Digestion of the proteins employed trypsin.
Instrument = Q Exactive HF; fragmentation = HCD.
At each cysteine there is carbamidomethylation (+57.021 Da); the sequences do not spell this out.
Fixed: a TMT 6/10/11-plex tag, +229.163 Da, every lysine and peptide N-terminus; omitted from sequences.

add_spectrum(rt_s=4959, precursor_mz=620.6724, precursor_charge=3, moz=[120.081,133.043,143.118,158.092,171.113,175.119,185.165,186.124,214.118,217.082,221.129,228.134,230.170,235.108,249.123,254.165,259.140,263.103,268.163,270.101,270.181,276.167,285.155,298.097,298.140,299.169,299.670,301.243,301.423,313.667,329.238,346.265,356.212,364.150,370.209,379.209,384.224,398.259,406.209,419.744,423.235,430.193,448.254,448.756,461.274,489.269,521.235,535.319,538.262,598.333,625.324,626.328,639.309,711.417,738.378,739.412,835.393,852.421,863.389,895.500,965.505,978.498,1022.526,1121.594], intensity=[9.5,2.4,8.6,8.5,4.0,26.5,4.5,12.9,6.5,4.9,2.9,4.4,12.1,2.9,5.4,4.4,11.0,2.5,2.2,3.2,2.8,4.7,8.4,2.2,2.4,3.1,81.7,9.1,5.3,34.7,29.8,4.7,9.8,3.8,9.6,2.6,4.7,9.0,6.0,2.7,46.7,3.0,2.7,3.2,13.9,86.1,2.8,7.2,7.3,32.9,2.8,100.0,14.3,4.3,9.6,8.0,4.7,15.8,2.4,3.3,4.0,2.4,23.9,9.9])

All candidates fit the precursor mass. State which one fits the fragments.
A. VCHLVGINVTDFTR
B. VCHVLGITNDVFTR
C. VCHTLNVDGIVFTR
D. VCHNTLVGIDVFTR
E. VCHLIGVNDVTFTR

Choice A, VCHLVGINVTDFTR.

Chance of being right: 99%
Fragment matches:
mz,ion
175.12,y1
276.17,y2
423.24,y3
538.26,y4
639.31,y5
738.38,y6
852.42,y7
965.51,y8
1022.53,y9
1121.59,y10
329.24,b1
489.27,b2
626.33,b3
313.67,b3++
739.41,b4
370.21,b4++
419.74,b5++
895.50,b6
448.25,b6++
158.09,y1-NH3
259.14,y2-NH3
406.21,y3-NH3
521.24,y4-NH3
835.39,y7-NH3
301.24,a1
461.27,a2
598.33,a3
711.42,a4
143.12,int(GI-CO)
171.11,int(GI)
186.12,int(NV-CO)
214.12,int(NV)
217.08,int(TD)
221.13,int(FT-CO)
228.13,int(IN)
235.11,int(DF-CO)
249.12,int(FT)
263.10,int(DF)
270.10,int(CH-CO)
270.18,int(LVG)
285.16,int(GIN)
298.10,int(CH)
364.15,int(TDF)
384.22,int(VGIN)
430.19,int(NVTD)
120.08,F immonium
133.04,C(cam) immonium
230.17,intact tag